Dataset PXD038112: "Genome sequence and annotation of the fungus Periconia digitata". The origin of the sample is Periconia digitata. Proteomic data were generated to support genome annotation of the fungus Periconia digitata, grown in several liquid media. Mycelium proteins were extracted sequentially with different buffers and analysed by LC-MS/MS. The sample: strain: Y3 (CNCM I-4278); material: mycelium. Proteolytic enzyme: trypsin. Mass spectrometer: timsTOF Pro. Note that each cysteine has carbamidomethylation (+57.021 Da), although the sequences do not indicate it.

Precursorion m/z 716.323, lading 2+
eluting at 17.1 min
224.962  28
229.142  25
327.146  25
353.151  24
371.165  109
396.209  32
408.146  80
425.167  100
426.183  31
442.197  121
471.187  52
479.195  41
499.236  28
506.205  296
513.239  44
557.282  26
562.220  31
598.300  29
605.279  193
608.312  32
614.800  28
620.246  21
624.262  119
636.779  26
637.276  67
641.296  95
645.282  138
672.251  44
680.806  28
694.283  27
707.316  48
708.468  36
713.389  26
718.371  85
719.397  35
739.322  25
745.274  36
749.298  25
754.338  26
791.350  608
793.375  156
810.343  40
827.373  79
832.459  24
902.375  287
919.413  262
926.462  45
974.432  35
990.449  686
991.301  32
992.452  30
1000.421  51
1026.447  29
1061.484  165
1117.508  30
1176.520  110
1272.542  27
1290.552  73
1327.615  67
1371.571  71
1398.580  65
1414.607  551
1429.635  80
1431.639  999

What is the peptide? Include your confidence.
AANNAAQWVDDEK 99%

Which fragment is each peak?
353.151 b4-H2O | 371.165 b4 | 442.197 b5 | 506.205 y4 | 513.239 b6 | 605.279 y5 | 624.262 b7-NH3 | 636.779 y11-NH3++ | 641.296 b7 | 645.282 y11++ | 680.806 y12++ | 707.316 p-H2O++ | 791.350 y6 | 810.343 b8-NH3 | 827.373 b8 | 902.375 y7-NH3 | 919.413 y7 | 990.449 y8 | 1061.484 y9 | 1272.542 y11-NH3 | 1431.639 p

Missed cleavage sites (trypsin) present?
The peptide contains none.

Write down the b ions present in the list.
b4, b5, b6, b7 and b8.

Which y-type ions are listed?
y4, y5, y6, y7, y8, y9, y11 and y12.